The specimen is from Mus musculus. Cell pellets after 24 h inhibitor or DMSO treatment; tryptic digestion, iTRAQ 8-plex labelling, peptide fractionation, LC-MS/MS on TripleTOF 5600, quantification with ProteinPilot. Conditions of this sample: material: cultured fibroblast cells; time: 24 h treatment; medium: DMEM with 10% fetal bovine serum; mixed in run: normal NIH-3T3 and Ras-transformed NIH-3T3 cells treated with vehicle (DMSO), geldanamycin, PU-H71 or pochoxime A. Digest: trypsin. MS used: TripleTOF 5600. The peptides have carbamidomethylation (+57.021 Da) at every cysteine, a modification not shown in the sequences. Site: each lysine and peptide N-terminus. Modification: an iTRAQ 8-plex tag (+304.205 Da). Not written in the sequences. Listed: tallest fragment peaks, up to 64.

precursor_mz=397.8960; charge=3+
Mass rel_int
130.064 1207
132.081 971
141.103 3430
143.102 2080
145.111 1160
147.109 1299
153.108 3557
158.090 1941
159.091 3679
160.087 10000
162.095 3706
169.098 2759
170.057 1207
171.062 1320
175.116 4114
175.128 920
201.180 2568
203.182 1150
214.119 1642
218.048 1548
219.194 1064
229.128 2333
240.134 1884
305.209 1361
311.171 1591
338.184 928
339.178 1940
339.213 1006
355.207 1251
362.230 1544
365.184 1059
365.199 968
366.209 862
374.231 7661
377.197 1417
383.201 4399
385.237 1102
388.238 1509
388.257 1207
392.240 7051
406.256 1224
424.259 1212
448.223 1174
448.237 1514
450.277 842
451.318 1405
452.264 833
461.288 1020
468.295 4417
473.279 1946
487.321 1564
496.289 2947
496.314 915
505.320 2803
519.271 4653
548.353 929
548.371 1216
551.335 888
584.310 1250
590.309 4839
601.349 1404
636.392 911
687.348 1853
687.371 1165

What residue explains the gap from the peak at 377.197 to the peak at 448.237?
Difference 71.040, in line with alanine (A) (residue mass 71.037).

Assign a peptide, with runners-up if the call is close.
SLPAAAMAR, 0.99

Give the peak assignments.
- 158.090: y1-17
- 175.116: y1
- 214.119: AAA internal
- 229.128: y2-17
- 240.134: PAA internal
- 311.171: PAAA internal
- 377.197: y3
- 392.240: b1
- 448.237: y4
- 487.321: b2-18
- 505.320: b2
- 519.271: y5
- 590.309: y6
- 687.371: y7

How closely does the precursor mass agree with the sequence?
The m/z should be 397.8989 in theory, so the error is -7.3 ppm.